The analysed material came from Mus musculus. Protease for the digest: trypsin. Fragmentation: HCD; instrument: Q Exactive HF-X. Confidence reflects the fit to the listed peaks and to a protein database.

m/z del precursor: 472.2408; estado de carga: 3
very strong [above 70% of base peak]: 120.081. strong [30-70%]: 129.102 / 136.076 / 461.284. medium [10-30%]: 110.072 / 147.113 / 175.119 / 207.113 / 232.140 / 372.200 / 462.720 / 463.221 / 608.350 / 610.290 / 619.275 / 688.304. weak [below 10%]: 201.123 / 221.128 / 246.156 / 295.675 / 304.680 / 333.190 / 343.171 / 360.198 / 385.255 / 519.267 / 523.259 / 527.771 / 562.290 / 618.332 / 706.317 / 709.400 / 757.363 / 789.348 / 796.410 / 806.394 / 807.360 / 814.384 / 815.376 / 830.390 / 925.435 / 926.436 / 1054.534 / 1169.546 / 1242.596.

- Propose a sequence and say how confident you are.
  ARDEFSTFGTRK
Probability: 0.99

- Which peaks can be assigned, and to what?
  147.113 y(1)
461.284 y(4)
608.350 y(5)
304.680 y(5)²⁺
709.400 y(6)
343.171 b(3)
706.317 b(6)
807.360 b(7)
129.102 y(1)-H2O
295.675 y(5)-H2O²⁺
1054.534 y(9)-H2O
527.771 y(9)-H2O²⁺
688.304 b(6)-H2O
789.348 b(7)-H2O
120.081 immonium F
Probable second peptide in the scan: QGFSYQGR (2+, m/z 471.73): y(1) 175.119, y(2) 232.140, y(3) 360.198, y(4) 523.259, y(5) 610.290, y(6) 757.363, y(7) 814.384